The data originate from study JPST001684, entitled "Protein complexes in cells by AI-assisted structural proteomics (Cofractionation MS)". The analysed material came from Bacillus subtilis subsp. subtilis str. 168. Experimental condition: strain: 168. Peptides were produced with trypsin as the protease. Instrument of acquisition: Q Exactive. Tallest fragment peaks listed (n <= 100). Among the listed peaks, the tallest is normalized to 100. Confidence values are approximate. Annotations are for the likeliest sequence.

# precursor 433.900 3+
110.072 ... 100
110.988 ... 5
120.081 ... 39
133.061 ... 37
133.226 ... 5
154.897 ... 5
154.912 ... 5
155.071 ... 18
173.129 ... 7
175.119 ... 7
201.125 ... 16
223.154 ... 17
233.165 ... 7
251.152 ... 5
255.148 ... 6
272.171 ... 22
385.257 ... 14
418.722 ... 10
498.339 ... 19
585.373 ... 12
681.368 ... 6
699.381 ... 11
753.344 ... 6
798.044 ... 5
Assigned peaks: 175.119 (y1), 272.171 (y2), 385.257 (y3), 498.339 (y4), 585.373 (y5), 255.148 (y2-NH3)
Sequences that fit: {"EDGSVNLSLLPR": "90%"}
PTMs: none
Theoretical neutral mass: 1298.6830 Da
Share of listed intensity explained: 20%
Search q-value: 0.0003
Protein match: Uncharacterized protein YitL (yitL, O06747)
Protein positions: 218-229
Order taken from the database: E1-L7